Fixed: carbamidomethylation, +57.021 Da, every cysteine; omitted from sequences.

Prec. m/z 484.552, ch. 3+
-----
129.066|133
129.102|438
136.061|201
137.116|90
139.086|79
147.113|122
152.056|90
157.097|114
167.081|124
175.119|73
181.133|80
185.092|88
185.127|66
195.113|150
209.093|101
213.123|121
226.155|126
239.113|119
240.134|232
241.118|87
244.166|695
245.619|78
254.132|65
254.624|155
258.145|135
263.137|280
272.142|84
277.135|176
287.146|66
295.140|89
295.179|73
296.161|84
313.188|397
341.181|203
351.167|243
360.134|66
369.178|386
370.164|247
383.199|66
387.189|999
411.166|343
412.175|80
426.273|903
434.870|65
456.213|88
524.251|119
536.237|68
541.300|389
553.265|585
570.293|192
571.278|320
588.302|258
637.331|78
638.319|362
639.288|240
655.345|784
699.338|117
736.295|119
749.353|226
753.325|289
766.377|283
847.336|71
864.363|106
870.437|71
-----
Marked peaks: 129.102 is y1-H2O+, 147.113 is y1+, 157.097 is y3-H3PO4++, 185.092 is b3-H2O++, 226.155 is y2-H2O+, 240.134 is b2-H2O+, 241.118 is b2-NH3+, 244.166 is y2+, 258.145 is b2+, 277.135 is b5-H2O++, 313.188 is y3-H3PO4+, 369.178 is b3-H2O+, 370.164 is b3-NH3+, 387.189 is b3+, 411.166 is y3+, 412.175 is y3+ iso1, 426.273 is y4-H3PO4+, 524.251 is y4+, 541.300 is y5-H3PO4+, 553.265 is b5-H2O+, 571.278 is b5+, 639.288 is y5+, 655.345 is y6-H3PO4+, 699.338 is b6+, 736.295 is y6-NH3+, 753.325 is y6+, 864.363 is y7-NH3+, 870.437 is y8-H3PO4+
ID: KEEPSQNDIS(ph)PK (99%)
Molecular formula: C57H95N16O26P
Explained intensity: 65%
Bonds covered: 9 of 11
Protein: Nucleolar RNA helicase 2 (DDX21, Q9NR30)
Position in protein: 80-91
Protein's organism: Homo sapiens
Precursor neutral mass: 1450.634 Da

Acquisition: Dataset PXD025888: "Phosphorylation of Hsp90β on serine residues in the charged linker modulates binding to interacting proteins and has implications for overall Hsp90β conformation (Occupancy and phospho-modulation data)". The sample analysed here came from Homo sapiens. Note that the instrument was Orbitrap Fusion.